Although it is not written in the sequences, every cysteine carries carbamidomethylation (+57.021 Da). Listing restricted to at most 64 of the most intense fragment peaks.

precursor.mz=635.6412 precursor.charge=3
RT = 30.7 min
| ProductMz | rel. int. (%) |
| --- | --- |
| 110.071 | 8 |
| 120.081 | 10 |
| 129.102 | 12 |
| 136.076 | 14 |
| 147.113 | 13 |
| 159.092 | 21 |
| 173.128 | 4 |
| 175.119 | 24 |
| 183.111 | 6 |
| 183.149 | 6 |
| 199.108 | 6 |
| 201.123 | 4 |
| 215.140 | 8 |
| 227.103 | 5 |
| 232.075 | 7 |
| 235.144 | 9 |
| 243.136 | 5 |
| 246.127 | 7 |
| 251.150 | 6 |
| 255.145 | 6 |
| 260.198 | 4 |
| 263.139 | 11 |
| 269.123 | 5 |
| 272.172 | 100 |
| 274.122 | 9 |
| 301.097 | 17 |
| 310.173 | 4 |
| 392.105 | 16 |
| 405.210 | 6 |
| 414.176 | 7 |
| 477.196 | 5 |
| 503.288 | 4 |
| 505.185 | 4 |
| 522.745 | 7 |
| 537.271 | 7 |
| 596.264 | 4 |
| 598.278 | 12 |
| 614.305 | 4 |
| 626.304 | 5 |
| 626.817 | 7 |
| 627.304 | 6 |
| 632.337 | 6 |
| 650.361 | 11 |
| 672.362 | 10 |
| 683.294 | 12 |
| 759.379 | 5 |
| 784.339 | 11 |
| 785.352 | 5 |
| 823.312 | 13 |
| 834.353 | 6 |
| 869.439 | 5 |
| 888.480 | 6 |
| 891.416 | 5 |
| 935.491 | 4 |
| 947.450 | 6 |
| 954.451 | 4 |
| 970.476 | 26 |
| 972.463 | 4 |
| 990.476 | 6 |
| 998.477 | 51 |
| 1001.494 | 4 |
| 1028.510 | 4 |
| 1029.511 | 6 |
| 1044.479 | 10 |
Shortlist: {"LHQTGIVN(deam)AWTSGNYDK": 0.90}
Mods: deamidation on N8
Chemical formula: C84H125N23O28
Monoisotopic mass: 1903.9064 Da
Mass error: -2.4 ppm
Bonds covered: 8 of 16
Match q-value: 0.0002
Source protein: Lactadherin (MFGE8, Q95114)
Species: Bos taurus
Neutral mass: 1903.902 Da
Peak labels: 159.092 W immonium, 136.076 Y immonium, 147.113 y1, 129.102 y1-H2O, 683.294 y6, 650.361 b6, 784.339 y7, 110.071 H immonium, 537.271 b5, 251.150 b2, 632.337 b6-H2O, 477.196 y8-NH3++, 935.491 b9, 596.264 y5

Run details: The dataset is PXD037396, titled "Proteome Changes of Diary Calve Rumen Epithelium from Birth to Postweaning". Source organism: Bos taurus. Experimental condition: strain: Holstein; material: rumen epithelium. Proteins were digested with trypsin. Which instrument and fragmentation? Q Exactive HF and HCD.